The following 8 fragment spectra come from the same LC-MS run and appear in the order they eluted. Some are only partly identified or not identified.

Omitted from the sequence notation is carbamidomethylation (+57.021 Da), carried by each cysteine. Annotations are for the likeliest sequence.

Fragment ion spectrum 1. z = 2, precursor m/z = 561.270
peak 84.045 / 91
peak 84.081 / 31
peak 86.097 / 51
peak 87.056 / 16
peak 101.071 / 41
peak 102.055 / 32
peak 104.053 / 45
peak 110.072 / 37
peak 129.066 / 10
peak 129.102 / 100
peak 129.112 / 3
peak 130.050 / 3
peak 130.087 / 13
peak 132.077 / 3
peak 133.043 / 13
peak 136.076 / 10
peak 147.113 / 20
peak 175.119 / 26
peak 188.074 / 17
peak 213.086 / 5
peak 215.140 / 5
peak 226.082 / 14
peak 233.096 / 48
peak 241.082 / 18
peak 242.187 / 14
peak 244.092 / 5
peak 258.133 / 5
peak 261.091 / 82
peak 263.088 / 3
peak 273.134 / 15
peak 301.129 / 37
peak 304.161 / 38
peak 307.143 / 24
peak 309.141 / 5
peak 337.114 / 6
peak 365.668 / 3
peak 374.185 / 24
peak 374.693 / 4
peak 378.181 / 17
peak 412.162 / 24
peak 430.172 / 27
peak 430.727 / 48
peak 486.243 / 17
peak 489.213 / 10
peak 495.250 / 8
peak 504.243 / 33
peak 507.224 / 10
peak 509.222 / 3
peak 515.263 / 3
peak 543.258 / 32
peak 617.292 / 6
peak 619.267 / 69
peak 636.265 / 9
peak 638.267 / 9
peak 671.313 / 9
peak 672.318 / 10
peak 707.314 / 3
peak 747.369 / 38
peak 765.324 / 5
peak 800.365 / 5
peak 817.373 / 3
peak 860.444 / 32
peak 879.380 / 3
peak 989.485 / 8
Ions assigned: y_1 +R at 175.119; y_2 +E at 304.161; y_4 +AE at 504.243; y_5 +D at 619.267; y_6 +K at 747.369; y_6^2 at 374.185; y_7 +L at 860.444; y_7^2 at 430.727; y_8 +E at 989.485; y_8^2 at 495.250; b_2 +ME at 261.091; b_5 +LKD at 617.292; b_7 +AE at 817.373; y_5-18^2 at 301.129; y_6-17^2 at 365.668; y_8-18^2 at 486.243; b_6-17 at 671.313; a_2 at 233.096; internal-LK at 242.187; Imm-E-18 at 84.045; Imm-K-17 at 84.081; Imm-L/I at 86.097; Imm-E at 102.055; Imm-M at 104.053; Imm-R at 129.112; b_6-17 M+1 at 672.318
Top hit: MELKDAEER with an M+1 precursor, 99%

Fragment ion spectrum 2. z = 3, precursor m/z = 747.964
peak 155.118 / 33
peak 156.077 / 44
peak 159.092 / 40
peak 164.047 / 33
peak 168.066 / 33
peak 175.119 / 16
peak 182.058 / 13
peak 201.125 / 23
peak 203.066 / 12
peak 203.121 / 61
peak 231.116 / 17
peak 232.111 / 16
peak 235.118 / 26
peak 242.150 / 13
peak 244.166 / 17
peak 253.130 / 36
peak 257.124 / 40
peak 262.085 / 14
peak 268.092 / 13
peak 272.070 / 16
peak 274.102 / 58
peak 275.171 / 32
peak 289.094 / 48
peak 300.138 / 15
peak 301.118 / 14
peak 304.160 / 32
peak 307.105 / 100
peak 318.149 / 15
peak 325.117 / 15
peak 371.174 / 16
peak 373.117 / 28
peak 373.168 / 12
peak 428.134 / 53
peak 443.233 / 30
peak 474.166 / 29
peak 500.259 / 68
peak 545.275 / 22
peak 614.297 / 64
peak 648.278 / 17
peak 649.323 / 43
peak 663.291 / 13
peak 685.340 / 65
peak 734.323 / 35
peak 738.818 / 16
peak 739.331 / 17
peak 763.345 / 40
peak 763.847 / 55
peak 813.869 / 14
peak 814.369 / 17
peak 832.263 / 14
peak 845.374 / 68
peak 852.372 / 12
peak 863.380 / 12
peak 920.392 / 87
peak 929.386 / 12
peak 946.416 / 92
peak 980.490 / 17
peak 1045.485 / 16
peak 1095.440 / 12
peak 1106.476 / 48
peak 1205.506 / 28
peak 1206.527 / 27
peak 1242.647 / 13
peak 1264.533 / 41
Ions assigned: y_1 +R at 175.119; y_4 +PNG at 443.233; y_5 +G at 500.259; y_6 +N at 614.297; y_7 +A at 685.340; y_8 +C at 845.374; y_9 +T at 946.416; y_10 +V at 1045.485; y_11 +C at 1205.506; b_4 at 474.166; y_9-17 at 929.386; b_2-18 at 272.070; b_7-18 at 832.263; a_2 at 262.085; internal-PCD at 373.117
Top hit: ECSPCDTSVCVTCANGPNGR with an M+1 precursor, 99%

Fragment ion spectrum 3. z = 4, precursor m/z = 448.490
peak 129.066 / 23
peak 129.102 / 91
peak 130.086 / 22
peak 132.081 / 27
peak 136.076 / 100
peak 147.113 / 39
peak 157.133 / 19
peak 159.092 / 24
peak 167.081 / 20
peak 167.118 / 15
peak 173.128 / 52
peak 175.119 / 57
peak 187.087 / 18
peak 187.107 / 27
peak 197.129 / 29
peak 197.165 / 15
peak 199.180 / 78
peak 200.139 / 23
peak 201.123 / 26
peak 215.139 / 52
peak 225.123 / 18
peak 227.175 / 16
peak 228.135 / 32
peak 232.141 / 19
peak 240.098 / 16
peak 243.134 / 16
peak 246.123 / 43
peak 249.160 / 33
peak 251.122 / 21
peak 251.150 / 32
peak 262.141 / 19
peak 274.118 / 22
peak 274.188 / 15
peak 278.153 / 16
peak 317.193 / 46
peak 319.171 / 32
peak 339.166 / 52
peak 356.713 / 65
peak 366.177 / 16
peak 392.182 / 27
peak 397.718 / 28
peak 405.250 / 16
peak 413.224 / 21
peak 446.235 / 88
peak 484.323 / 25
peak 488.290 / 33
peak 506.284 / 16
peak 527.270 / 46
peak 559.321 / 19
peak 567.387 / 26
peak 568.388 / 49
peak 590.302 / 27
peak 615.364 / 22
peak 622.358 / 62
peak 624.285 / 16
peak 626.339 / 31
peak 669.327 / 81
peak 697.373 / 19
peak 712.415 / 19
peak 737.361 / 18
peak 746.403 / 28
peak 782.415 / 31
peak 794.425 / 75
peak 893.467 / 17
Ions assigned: y_1 +R at 175.119; y_3 +TH at 413.224; y_4 +N at 527.270; y_5 +V at 626.339; y_6 +A at 697.373; y_7 +P at 794.425; y_7^2 at 397.718; b_2 +IE at 243.134; b_2-18 at 225.123; a_2 at 215.139
Top hit: IEQFDLHIPAVNTHR with an M+1 precursor, 99%

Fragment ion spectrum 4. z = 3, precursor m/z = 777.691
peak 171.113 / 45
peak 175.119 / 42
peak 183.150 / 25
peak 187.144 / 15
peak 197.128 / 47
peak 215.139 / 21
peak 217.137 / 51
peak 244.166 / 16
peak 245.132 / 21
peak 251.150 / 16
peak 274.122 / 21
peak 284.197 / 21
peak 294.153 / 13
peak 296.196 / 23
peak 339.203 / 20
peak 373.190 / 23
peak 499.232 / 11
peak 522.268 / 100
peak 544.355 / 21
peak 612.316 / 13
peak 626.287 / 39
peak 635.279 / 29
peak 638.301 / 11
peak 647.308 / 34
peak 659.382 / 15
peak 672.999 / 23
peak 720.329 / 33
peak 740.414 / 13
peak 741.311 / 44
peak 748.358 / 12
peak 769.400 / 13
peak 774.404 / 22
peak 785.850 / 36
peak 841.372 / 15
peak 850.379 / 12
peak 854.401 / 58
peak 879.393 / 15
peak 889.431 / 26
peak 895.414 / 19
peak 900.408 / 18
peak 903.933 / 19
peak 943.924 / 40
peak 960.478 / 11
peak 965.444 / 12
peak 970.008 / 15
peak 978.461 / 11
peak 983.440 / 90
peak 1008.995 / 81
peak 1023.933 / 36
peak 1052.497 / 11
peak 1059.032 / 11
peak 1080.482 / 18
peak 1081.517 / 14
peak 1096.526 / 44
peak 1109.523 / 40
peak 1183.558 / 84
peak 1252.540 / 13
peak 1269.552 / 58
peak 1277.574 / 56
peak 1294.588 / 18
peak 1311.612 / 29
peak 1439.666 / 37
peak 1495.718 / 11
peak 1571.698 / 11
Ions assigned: y_1 +R at 175.119; y_4 +QIK at 544.355; y_5 +D at 659.382; y_6 +D at 774.404; y_7 +D at 889.431; y_8 +Y at 1052.497; y_9 +G at 1109.523; y_10 +C at 1269.552; y_10^2 at 635.279; y_12 +GI at 1439.666; y_12^2 at 720.329; y_13^2 +M at 785.850; y_15^2 +TQ at 900.408; y_16^2 +S at 943.924; y_17^2 +C at 1023.933; y_18^2 +L at 1080.482; b_2 +GI at 171.113; b_3 +L at 284.197; y_10-17 at 1252.540; y_14-17^2 at 841.372
Top hit: GILCSTQMGICGYDDDQIKR with an M+1 precursor, 99%

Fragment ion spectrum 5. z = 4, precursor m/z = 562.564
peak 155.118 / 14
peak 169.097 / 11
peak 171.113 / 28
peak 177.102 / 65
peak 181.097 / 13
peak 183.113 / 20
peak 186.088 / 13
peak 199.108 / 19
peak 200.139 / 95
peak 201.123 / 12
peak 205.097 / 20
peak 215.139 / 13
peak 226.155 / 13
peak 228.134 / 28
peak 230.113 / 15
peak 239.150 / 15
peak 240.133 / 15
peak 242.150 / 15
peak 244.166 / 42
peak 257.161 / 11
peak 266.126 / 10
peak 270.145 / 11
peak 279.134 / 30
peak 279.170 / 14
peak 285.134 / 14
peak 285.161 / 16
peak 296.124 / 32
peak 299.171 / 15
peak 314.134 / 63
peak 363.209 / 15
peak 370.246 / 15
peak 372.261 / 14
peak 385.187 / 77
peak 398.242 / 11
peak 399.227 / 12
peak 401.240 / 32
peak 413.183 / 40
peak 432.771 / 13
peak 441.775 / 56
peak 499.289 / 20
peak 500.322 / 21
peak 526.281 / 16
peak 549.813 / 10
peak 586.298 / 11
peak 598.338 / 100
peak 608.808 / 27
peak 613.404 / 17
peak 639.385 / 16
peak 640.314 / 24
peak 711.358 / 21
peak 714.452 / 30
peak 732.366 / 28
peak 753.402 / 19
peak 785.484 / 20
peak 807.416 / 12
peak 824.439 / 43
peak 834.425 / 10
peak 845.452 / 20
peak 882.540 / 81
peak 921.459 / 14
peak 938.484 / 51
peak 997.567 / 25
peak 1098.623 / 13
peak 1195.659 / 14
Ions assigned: y_2 +PK at 244.166; y_3 +K at 372.261; y_4 +Q at 500.322; y_5 +I at 613.404; y_6 +T at 714.452; y_7 +A at 785.484; y_8 +P at 882.540; y_8^2 at 441.775; y_9 +D at 997.567; y_9^2 at 499.289; y_10 +T at 1098.623; y_10^2 at 549.813; y_11 +P at 1195.659; y_11^2 at 598.338; y_11^3 at 399.227; b_2 +NI at 228.134; b_5 +FHQ at 640.314; b_6 +L at 753.402; b_7 +A at 824.439; b_8 +N at 938.484; b_9^2 +L at 526.281; y_2-18 at 226.155; y_4-17^2 at 242.150; y_8-18^2 at 432.771; b_7-17 at 807.416; b_8-17 at 921.459; a_2 at 200.139; internal-PA at 169.097; internal-PT-28 at 171.113; internal-PT-18 at 181.097; internal-AN at 186.088; internal-PT at 199.108; internal-TI at 215.139; internal-QK at 257.161; internal-HQ at 266.126; internal-PAT at 270.145; internal-FH at 285.134; internal-PTD-18 at 296.124; internal-LAN at 299.171; internal-PTD at 314.134; internal-IQK at 370.246; internal-PATIQK at 639.385
Top hit: NIFHQLANLPTDPATIQKPK with an M+1 precursor, 99%

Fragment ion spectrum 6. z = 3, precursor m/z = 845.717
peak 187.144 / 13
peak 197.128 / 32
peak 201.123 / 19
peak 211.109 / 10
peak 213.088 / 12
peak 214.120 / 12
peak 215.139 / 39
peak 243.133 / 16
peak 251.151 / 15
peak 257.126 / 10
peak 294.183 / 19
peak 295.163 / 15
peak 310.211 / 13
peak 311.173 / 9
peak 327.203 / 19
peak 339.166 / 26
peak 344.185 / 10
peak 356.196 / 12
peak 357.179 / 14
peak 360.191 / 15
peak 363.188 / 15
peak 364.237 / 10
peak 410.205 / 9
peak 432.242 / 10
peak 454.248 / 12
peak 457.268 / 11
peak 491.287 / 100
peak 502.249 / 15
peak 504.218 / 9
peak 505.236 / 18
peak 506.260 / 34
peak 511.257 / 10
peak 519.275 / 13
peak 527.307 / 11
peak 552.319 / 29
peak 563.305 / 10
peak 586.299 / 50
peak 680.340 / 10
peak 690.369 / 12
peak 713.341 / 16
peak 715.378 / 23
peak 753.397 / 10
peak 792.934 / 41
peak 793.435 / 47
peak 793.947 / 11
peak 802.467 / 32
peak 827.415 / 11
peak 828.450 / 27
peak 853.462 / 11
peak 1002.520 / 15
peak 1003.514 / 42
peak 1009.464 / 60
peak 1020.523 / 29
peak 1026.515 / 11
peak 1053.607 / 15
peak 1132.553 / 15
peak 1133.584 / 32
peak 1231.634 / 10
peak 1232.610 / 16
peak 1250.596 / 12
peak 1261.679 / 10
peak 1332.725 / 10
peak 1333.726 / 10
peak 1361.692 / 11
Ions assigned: y_2 +FK at 294.183; y_4 +PD at 506.260; y_8 at 1009.464; y_8^2 at 505.236
Top hit: KPASGFYDTSDENLPDYQPDFK with an M+1 precursor, 45%

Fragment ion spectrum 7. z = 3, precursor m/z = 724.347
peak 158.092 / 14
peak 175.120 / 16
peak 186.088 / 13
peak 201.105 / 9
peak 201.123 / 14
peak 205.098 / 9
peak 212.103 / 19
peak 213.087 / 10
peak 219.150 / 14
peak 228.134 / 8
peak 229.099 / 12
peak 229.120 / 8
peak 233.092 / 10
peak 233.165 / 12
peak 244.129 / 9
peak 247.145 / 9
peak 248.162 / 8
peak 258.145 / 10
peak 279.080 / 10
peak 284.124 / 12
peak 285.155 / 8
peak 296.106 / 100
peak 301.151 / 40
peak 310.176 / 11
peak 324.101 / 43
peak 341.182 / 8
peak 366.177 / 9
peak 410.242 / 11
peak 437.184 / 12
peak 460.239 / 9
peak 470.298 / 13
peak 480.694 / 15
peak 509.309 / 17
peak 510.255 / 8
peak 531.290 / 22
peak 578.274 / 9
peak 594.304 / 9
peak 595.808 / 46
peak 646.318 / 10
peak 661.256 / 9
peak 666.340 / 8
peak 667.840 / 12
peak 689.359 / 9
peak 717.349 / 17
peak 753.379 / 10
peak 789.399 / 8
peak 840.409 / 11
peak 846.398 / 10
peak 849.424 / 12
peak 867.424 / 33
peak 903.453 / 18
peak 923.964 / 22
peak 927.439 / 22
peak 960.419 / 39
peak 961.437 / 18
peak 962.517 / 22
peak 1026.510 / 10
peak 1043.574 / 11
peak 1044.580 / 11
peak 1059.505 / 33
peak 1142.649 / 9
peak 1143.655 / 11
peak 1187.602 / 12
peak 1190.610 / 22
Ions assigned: y_1 +R at 175.120; y_4 +LQD at 531.290; y_5 +D at 646.318; y_6 +A at 717.349; y_7 +E at 846.398; y_9 +VN at 1059.505; y_10 +K at 1187.602; y_10^2 at 594.304; y_11^2 +F at 667.840; y_15^2 at 867.424; y_16^2 +I at 923.964; b_2 +CY at 324.101; b_3 +I at 437.184; y_1-17 at 158.092; a_2 at 296.106; internal-IGN at 285.155
Top hit: CYIGNLDFKVNEADLQDR with an M+1 precursor, 99%

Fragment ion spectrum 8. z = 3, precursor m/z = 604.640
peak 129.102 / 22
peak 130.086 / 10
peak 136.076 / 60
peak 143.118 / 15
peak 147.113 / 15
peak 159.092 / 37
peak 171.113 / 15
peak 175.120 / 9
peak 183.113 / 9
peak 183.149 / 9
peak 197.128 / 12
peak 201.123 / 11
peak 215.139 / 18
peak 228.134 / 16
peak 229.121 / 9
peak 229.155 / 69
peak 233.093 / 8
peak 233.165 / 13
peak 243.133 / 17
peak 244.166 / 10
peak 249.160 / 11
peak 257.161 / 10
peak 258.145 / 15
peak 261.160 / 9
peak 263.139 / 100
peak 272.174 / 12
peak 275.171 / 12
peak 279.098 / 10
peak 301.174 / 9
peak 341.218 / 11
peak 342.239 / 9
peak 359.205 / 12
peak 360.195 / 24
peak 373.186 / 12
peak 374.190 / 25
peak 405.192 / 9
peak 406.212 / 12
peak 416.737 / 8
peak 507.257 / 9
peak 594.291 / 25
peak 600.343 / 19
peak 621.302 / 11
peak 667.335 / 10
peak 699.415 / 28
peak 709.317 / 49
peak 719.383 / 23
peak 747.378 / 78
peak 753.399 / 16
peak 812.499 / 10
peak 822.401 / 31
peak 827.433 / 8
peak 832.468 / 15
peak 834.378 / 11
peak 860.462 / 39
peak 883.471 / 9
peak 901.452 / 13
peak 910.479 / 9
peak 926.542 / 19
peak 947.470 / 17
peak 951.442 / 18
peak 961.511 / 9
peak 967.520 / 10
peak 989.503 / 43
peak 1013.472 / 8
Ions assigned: y_1 +K at 147.113; y_2 +Q at 275.171; y_3 +M at 406.212; y_4 +T at 507.257; y_5 +S at 594.291; y_6 +D at 709.317; y_7 +L at 822.401; y_8 +E at 951.442; b_3 +SGL at 258.145; b_7 at 747.378; b_7^2 at 374.190; b_8 +L at 860.462; b_9 +E at 989.503; y_1-18 at 129.102; y_1-17 at 130.086; y_2-18 at 257.161; a_7 at 719.383; a_8 at 832.468; a_9 at 961.511
Top hit: SGLRDAFLELDSTMQK with an M+1 precursor, 99%

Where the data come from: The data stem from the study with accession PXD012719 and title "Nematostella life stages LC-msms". Taxon: Nematostella vectensis. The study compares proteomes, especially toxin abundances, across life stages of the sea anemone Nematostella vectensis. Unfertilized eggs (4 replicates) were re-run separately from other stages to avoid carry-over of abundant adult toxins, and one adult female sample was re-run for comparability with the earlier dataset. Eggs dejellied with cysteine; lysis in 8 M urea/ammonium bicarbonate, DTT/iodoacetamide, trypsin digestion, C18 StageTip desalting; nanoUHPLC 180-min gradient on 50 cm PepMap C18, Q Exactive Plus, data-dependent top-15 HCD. Protease for the digest: trypsin. Precursors were fragmented using HCD.